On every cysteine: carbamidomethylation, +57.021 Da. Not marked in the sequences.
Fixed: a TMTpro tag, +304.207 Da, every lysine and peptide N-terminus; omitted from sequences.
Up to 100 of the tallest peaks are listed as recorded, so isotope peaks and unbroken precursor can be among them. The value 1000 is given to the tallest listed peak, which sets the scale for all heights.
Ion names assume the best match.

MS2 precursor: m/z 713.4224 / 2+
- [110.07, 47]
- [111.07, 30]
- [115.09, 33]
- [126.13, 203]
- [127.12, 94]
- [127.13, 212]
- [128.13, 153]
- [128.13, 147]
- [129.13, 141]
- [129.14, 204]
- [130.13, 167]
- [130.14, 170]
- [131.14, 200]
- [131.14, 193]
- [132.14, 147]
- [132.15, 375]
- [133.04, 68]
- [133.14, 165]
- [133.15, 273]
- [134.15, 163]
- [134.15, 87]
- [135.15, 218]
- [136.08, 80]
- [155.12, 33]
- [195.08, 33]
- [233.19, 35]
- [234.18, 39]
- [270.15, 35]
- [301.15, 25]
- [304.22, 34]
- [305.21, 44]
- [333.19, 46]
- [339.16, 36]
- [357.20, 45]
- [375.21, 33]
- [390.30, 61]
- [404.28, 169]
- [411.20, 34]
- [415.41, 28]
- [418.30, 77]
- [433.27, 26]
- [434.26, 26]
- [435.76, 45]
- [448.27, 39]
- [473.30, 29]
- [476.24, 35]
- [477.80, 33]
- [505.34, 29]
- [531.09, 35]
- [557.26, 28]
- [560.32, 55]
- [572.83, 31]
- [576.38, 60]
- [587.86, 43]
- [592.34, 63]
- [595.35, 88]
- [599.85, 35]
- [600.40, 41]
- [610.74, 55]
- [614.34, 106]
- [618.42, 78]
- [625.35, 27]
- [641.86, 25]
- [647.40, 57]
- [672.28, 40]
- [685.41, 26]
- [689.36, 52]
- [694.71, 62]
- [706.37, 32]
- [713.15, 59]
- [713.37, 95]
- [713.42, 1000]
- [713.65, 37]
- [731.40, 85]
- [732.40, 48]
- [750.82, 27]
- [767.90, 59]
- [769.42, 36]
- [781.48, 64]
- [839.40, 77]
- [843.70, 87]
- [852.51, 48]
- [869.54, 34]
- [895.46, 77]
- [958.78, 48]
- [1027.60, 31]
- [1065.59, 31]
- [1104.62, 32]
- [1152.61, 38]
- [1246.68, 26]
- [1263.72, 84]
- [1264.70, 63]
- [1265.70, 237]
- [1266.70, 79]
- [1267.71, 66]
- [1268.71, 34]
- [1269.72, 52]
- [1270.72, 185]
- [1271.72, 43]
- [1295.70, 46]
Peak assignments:
mz,ion
126.13,reporter
127.12,reporter
127.13,reporter
128.13,reporter
128.13,reporter
129.13,reporter
129.14,reporter
130.13,reporter
130.14,reporter
131.14,reporter
131.14,reporter
132.14,reporter
132.15,reporter
133.14,reporter
133.15,reporter
134.15,reporter
134.15,reporter
135.15,reporter
136.08,imm Y
305.21,whole tag
333.19,y3+
390.30,a1+
418.30,b1+
600.40,b3-H2O+
618.42,b3+
713.42,precursor++
781.48,b4+
852.51,b5+
895.46,y8+
Peptide call: LISYAQLTGR
Chance of being right: 0.90
Precursor error: -0.7 ppm
Explained intensity: 57%
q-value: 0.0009
Source protein: von Willebrand factor A domain-containing protein 5A (VWA5A, O00534)
Protein's organism: Homo sapiens
Observed mass: 1424.830 Da
Order taken from the database: Q6-L7, T8-R10

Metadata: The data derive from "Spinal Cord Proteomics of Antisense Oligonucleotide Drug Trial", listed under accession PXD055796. Species: Homo sapiens. Sample conditions: run type: fraction series; material: spinal cord tissue; extract: high-pH reversed-phase peptide fraction; fraction: 25. Digestion enzyme: trypsin. The mass spectrometer used was Orbitrap Astral, with HCD as the fragmentation method.